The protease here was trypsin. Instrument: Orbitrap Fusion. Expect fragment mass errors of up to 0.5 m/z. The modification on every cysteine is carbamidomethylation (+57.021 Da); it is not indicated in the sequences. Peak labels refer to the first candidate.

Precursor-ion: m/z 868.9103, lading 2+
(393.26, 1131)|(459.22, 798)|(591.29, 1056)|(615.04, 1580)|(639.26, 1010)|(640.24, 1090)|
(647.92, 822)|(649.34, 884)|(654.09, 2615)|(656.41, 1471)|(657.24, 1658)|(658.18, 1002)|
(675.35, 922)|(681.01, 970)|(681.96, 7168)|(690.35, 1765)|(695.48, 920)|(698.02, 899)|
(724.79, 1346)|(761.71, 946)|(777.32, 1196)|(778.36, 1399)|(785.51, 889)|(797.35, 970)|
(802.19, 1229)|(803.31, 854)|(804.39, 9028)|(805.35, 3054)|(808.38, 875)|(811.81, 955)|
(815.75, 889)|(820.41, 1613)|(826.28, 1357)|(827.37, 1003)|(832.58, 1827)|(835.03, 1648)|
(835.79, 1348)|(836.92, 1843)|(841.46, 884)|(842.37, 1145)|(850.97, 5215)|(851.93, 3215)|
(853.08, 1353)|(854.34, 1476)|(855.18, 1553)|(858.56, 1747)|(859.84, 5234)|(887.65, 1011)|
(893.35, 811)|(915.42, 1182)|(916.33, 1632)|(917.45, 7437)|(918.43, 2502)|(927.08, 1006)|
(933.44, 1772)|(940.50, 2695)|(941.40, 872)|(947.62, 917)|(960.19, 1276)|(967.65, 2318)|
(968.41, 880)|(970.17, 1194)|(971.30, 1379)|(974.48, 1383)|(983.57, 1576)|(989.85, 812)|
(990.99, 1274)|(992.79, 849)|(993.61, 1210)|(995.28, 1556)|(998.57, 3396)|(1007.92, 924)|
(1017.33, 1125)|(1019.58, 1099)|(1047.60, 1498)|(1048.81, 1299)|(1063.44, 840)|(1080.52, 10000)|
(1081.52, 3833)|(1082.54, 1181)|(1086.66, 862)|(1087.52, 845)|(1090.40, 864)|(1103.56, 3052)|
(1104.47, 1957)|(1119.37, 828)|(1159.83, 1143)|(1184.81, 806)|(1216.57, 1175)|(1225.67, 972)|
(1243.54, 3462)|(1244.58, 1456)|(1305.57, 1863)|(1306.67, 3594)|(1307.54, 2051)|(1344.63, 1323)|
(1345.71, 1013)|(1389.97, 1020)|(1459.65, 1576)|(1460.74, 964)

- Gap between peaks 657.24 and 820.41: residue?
  A residue mass of 163.06, that of tyrosine (Y), matches the observed gap of 163.17.

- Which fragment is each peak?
  459.22: y8(2+)
639.26: b5-18
640.24: b5-17
657.24: b5
690.35: y6
802.19: b6-18
804.39: y7
805.35: y7 M+1
820.41: b6
859.84: parent-18(2+)
916.33: b7-17
917.45: y8
918.43: y8 M+1
933.44: b7
1080.52: y9
1081.52: y9 M+1
1243.54: y10
1244.58: y10 M+1
1344.63: y11
1345.71: y11 M+1
1459.65: y12
1460.74: y12 M+1

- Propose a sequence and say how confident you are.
  YNDTYYINSDTVLR (prob. 0.99)

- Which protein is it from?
  phenylalanine--tRNA ligase (KP509_07G024500, A0A8T2UGM6), residues 154 to 167.

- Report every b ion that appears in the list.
  b5, b6 and b7.

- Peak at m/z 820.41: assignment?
  Identity of m/z 820.41: b6 - the first 6 residues (YNDTYY), charge 1+.